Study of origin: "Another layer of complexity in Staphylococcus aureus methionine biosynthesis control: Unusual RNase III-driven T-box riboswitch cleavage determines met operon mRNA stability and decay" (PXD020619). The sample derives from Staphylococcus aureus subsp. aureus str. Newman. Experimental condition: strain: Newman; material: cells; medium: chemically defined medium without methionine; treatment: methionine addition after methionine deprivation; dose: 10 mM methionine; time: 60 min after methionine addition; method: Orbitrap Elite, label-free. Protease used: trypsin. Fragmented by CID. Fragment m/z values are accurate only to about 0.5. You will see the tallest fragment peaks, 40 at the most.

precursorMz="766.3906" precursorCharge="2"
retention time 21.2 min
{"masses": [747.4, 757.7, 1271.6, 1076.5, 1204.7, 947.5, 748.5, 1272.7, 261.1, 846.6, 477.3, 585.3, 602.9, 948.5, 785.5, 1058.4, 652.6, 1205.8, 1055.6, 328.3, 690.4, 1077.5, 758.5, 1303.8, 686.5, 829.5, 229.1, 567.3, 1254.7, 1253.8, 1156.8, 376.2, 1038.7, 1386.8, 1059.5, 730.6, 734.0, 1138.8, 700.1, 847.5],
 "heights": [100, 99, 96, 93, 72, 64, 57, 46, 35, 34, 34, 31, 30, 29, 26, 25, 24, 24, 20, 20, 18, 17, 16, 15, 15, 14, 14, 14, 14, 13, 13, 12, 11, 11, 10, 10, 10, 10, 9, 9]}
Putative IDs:
#1 [+57.0215]-GNVKETVGNVTDNK (prob. 75%)
Precursor neutral mass: 1530.767 Da
Annotation:
229.1,b2
261.1,y2
328.3,b3
376.2,y3
477.3,y4
567.3,b5-H2O
585.3,b5
602.9,y11(2+)
652.6,y12(2+)
686.5,b6
690.4,y6
747.4,y7
748.5,y7 13C
757.7,p-H2O(2+)
785.5,b7
829.5,y8-NH3
846.6,y8
847.5,y8 13C
947.5,y9
948.5,y9 13C
1055.6,b10
1076.5,y10
1077.5,y10 13C
1204.7,y11
1205.8,y11 13C
1253.8,b12-H2O
1254.7,b12-NH3
1271.6,b12
1272.7,b12 13C
1303.8,y12